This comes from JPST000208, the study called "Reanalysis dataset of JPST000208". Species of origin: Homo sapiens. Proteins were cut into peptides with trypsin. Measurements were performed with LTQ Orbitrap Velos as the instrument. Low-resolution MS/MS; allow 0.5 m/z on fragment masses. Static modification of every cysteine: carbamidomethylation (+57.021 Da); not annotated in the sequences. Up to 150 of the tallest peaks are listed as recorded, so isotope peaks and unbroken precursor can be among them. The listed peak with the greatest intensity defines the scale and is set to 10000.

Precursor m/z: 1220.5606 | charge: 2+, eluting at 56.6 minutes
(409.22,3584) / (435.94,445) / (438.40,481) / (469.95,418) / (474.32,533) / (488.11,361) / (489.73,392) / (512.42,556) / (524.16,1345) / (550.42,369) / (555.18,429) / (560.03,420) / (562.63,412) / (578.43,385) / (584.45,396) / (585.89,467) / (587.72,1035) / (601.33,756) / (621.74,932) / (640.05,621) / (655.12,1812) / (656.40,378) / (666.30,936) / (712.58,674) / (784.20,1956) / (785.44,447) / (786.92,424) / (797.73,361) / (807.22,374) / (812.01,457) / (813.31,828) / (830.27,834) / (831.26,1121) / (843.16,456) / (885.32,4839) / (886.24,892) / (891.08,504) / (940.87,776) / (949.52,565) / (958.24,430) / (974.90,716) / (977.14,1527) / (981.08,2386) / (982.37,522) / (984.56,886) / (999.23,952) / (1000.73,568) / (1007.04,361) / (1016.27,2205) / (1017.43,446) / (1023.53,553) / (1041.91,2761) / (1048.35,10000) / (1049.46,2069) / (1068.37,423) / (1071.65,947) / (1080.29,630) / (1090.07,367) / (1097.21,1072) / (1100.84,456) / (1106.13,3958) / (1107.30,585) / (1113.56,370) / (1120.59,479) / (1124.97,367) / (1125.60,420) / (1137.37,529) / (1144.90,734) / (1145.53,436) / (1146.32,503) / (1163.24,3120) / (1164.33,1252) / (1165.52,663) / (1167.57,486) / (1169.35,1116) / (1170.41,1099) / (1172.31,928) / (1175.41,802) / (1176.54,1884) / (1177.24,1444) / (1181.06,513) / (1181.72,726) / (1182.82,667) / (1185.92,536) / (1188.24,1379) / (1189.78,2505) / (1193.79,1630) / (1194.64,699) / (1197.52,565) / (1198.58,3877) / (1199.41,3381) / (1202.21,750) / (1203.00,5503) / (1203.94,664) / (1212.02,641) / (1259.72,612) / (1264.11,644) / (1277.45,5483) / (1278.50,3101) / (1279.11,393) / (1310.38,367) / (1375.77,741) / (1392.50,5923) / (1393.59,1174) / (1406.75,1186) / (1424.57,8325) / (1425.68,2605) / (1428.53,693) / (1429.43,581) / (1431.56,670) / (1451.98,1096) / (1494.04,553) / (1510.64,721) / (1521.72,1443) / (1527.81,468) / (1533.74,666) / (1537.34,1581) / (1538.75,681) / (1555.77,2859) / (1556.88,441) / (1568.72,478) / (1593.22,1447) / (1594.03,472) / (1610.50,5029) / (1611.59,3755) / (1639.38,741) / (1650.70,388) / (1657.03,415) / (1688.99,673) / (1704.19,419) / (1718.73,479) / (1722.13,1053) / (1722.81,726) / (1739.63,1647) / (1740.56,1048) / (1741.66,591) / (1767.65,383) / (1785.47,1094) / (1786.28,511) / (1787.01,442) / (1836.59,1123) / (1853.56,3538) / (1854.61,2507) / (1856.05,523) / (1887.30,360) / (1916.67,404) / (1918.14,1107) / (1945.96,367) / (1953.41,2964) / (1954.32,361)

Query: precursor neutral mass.
It comes to 2439.107 Da, via (m/z − 1.00728) × 2.

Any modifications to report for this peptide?
None.

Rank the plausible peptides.
  TKEEVNEWFTKYTEMDYAR 99%

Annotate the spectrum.
ion	m/z
y3	409.22
b4	488.11
y4	524.16
y5	655.12
y6	784.20
b7-17	813.31
b7	830.27
y7	885.32
y7 13C	886.24
y15^2	977.14
b8-17	999.23
b8	1016.27
b8 13C	1017.43
y8	1048.35
y8 13C	1049.46
y17^2	1106.13
b9-18	1145.53
b9-17	1146.32
b9	1163.24
b9 13C	1164.33
y9	1176.54
y10	1277.45
y10 13C	1278.50
b11	1392.50
b11 13C	1393.59
y11	1424.57
y11 13C	1425.68
b12	1555.77
b12 13C	1556.88
y12	1610.50
y12 13C	1611.59
y13	1739.63
y13 13C	1740.56
b14-18	1767.65
b14	1785.47
b14 13C	1786.28
y14-17	1836.59
y14	1853.56
y14 13C	1854.61
b15	1916.67